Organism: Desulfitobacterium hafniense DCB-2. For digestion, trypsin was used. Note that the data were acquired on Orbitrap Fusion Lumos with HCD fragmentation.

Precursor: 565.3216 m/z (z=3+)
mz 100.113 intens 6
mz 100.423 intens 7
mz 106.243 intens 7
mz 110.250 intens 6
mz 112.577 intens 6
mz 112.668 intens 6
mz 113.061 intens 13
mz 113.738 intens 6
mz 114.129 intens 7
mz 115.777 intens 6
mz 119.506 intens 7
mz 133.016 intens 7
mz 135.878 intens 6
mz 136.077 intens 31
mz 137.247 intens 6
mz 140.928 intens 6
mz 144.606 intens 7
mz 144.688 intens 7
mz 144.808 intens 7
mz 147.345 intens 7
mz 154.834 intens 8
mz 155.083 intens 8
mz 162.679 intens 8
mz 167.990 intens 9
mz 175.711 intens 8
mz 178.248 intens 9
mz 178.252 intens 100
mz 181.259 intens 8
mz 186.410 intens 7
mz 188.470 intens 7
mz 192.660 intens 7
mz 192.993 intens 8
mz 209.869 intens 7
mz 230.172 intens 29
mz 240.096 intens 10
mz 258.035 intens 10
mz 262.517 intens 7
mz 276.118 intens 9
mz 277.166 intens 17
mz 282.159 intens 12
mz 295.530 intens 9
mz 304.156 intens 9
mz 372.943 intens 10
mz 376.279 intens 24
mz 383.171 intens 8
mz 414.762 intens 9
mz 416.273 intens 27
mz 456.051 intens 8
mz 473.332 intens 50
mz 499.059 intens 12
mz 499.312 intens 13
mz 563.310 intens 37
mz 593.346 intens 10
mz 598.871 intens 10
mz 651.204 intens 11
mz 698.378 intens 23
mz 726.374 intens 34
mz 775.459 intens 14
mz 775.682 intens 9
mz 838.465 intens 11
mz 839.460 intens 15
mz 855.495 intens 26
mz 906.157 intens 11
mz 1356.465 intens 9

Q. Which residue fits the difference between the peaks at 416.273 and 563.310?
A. Measured gap 147.037 versus residue mass 147.035: a match to methionine (M) with oxidation.

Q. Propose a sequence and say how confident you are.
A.
1) [TMT6plex]-SVM[Oxidation]YIPGNNPK[TMT6plex] (prob. 0.99)

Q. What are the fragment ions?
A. 136.077: Imm-Y | 230.172: cleaved tag | 376.279: y1+ | 383.171: internal PGNN | 416.273: b2+ | 473.332: y2+ | 499.312: b3-CH4SO+ | 563.310: b3+ | 698.378: a4+ | 726.374: b4+ | 775.459: b5-CH4SO+ | 838.465: y6-NH3+ | 839.460: b5+ | 855.495: y6+